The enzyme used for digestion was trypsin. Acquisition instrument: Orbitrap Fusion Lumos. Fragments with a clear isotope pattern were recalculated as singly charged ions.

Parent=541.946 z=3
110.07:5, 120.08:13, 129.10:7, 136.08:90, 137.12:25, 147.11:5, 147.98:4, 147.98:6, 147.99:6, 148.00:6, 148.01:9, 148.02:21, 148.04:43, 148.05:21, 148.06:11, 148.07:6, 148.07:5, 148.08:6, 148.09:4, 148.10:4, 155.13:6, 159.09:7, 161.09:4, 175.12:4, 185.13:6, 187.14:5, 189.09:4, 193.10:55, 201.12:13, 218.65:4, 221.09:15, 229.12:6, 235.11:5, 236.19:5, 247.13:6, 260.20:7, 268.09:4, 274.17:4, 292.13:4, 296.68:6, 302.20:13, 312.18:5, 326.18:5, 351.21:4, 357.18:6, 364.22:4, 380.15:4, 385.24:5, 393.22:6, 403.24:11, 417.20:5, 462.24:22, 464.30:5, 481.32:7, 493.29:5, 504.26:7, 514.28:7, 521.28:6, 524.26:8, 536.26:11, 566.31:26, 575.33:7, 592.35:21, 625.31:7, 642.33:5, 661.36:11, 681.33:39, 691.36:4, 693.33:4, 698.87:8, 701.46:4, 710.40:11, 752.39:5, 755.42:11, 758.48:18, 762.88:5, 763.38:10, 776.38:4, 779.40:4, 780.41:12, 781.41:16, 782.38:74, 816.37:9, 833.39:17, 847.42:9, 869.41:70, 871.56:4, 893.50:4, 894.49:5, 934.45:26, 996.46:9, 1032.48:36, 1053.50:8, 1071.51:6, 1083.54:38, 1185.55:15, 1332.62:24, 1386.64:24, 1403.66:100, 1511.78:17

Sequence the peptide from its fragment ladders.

For precursor m/z 541.946 and charge 3+: neutral mass 1622.816 Da.

The y-ion series, read from the C-terminus, with a start of 19.018 (water plus a proton):
y1 155.13: +136.11 = K(+8.01)
y2 302.20: +147.07 = F
y3 403.24: +101.04 = T
y4 566.31: +163.07 = Y
y5 681.33: +115.02 = D
y6 782.38: +101.05 = T
y7 869.41: +87.03 = S
y8 1032.48: +163.07 = Y
From the final y ion to the whole peptide (MH+): 591.34 = a gap (residues unknown)

Reading from the N-terminal end, the b series starts at a proton (1.007):
b? 236.19: +235.18 = a gap (residues unknown)
b? 351.21: +115.02 = D
b? 464.30: +113.09 = L/I
b? 592.35: +128.05 = Q
b? 755.42: +163.07 = Y

Partial sequence: (235.18 Da)DLQYSTDYTFK(+8). I and L are not distinguished.

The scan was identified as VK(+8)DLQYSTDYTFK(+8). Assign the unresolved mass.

235.18 Da is VK(+8), whose residues add up to 235.178.
The whole peptide comes to 1622.816 Da, against 1622.816 measured.

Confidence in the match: 0.99
Identified fragments: {"155.13": "y1", "302.20": "y2", "403.24": "y3", "566.31": "y4", "681.33": "y5", "782.38": "y6", "869.41": "y7", "1032.48": "y8", "762.88": "y12++", "236.19": "b2", "351.21": "b3", "464.30": "b4", "592.35": "b5", "296.68": "b5++", "755.42": "b6", "137.12": "y1-H2O", "575.33": "b5-NH3", "357.18": "int DLQ", "380.15": "int TDY", "493.29": "int K(+8)DLQ", "120.08": "imm F", "136.08": "imm Y"}